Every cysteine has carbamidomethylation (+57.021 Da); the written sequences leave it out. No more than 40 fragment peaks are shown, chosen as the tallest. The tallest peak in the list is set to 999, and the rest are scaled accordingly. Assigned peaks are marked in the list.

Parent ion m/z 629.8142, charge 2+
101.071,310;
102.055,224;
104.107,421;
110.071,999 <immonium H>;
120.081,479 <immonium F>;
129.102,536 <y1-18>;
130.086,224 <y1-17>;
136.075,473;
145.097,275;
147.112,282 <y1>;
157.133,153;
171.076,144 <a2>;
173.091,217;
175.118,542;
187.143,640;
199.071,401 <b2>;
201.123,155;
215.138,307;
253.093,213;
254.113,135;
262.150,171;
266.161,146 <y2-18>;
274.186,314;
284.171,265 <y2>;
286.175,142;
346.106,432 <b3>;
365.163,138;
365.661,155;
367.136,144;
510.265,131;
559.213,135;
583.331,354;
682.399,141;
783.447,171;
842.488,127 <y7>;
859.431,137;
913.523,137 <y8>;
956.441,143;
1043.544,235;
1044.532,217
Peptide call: (+26)-DGM(ox)AFNALIHK
ID confidence: 80%

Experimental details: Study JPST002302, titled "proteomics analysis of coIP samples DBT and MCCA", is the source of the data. Taxon: Mus musculus. Recorded for this sample: genotype: wild type; treatment: anti-MCCA antibody pull-down. Proteins were subjected to digestion with trypsin. Data were collected with HCD fragmentation on Q Exactive.